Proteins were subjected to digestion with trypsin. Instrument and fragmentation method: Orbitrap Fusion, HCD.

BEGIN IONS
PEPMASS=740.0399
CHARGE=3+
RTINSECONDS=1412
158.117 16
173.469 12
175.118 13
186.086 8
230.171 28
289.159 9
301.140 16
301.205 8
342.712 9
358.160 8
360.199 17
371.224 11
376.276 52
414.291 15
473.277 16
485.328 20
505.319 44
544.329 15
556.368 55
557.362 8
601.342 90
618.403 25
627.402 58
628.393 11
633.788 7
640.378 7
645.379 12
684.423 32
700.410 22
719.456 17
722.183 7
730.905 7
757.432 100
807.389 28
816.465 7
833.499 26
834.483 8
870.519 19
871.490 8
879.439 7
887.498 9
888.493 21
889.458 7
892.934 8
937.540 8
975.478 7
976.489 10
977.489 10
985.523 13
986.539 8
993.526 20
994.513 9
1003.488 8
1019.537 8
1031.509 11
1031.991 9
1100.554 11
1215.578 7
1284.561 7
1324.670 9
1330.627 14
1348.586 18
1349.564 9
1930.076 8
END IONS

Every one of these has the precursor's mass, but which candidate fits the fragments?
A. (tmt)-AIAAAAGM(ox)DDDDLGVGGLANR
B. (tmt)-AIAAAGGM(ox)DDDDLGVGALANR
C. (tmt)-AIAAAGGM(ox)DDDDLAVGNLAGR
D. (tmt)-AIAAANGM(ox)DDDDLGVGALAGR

Answer: B
How many b and y ions does each candidate match? 9 for A, 22 for B, 16 for C and 8 for D.

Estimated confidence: firm
Identified fragments: 175.118 is y1; 186.086 is internal AN; 230.171 is tag ion; 289.159 is y2; 301.205 is b1; 360.199 is y3; 414.291 is b2; 473.277 is y4; 485.328 is b3; 544.329 is y5; 556.368 is b4; 601.342 is y6; 627.402 is b5; 684.423 is b6; 700.410 is y7; 757.432 is y8; 870.519 is y9; 888.493 is b8; 985.523 is y10; 1003.488 is b9; 1100.554 is y11; 1215.578 is y12; 1330.627 is y13; 1348.586 is b12